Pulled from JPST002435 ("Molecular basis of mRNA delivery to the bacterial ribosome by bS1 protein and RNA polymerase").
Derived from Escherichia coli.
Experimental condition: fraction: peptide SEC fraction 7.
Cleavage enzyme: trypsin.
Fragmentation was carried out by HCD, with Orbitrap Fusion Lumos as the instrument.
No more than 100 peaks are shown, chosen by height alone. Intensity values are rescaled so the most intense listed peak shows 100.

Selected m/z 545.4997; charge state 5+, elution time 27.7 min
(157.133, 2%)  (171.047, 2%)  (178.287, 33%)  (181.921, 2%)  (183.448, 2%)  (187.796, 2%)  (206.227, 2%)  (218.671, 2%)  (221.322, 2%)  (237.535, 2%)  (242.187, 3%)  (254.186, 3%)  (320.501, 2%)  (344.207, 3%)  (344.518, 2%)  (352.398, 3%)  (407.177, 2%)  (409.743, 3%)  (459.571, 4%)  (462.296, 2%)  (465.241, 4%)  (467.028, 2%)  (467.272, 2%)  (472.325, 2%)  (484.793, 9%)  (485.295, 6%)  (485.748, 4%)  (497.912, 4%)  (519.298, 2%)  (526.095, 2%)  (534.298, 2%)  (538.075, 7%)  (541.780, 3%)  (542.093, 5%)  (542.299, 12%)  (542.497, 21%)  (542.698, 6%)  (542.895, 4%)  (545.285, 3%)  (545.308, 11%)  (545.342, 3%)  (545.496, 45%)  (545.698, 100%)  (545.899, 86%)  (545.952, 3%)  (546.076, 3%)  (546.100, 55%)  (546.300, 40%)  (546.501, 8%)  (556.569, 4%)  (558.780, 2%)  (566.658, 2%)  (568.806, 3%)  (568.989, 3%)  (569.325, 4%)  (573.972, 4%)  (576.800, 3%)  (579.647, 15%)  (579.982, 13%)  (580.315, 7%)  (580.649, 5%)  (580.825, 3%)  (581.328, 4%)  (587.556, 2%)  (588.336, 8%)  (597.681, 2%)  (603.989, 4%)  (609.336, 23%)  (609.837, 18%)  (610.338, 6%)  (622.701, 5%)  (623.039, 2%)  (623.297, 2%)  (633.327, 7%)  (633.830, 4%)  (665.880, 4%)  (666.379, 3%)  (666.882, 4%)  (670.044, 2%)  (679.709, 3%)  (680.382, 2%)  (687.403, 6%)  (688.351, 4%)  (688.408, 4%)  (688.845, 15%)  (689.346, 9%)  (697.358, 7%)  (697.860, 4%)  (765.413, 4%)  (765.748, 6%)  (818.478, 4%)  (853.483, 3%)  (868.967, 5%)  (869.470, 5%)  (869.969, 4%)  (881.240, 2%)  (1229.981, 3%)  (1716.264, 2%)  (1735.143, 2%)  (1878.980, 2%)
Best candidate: TKAEFVRISGAGIQESHVHDVTITK
ID confidence: 0.90
Molecular formula: C119H195N35O38
Calculated mass: 2722.4402 Da
Mass error: +8.0 ppm
Bonds covered: 7 of 24
Taxon: Escherichia coli
Stretches of unproven order: T1-E4, F5-A11, S16-V21, T22-K25
Fragment ions: y4+ at 462.30; y12+++ at 465.24; p-NH3^5 at 542.09; p-NH3^5 isotope at 542.30; p-NH3^5 2nd isotope at 542.50; p-NH3^5 3rd isotope at 542.70; p^5 at 545.50; p^5 isotope at 545.70; p^5 2nd isotope at 545.90; p^5 3rd isotope at 546.10; y10++ at 568.81; b11++ at 580.83; b11++ isotope at 581.33; b12++ at 609.34; b12++ isotope at 609.84; b12++ 2nd isotope at 610.34; y11++ at 633.33; y11++ isotope at 633.83; b13++ at 665.88; b13++ isotope at 666.38; b13++ 2nd isotope at 666.88; y12-H2O++ at 688.35; y12-NH3++ at 688.85; y12-NH3++ isotope at 689.35; y12++ at 697.36; y12++ isotope at 697.86; y21+++ at 765.41; y21+++ isotope at 765.75